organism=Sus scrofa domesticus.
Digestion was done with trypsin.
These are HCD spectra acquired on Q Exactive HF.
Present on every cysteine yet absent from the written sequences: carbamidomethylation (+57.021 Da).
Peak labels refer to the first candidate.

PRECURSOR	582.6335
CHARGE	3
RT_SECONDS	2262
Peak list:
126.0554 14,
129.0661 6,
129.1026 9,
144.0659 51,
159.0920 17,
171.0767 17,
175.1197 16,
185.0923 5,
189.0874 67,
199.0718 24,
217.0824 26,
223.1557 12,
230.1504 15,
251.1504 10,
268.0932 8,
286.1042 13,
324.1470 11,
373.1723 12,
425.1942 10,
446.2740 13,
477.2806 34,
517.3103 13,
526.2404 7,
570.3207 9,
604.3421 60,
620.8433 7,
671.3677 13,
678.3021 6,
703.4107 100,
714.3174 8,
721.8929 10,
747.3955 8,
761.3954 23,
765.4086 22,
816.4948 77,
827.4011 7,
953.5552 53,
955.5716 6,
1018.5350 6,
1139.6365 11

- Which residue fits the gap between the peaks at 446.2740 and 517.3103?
  For a gap of 71.0363, the match is alanine (A), with residue mass 71.0371.

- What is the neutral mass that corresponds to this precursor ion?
  Multiplying (m/z − 1.00728) by 3 gives a neutral mass of 1744.879 Da.

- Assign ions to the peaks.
  immonium W = 159.0920, y1 = 175.1197, a2 = 189.0874, b2-H2O = 199.0718, b2 = 217.0824, internal HI-CO = 223.1557, internal HI = 251.1504, b3-H2O = 286.1042, internal WH = 324.1470, internal TWH = 425.1942, y4 = 446.2740, y9(2+) = 477.2806, y5 = 517.3103, internal TTWH = 526.2404, y10(2+) = 570.3207, y6 = 604.3421, y11(2+) = 620.8433, y12(2+) = 671.3677, y7 = 703.4107, y13(2+) = 721.8929, y14(2+) = 765.4086, y8 = 816.4948, y9 = 953.5552, y10 = 1139.6365

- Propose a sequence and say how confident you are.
  DTSTTTWHIVSATVAR [confident, 99%]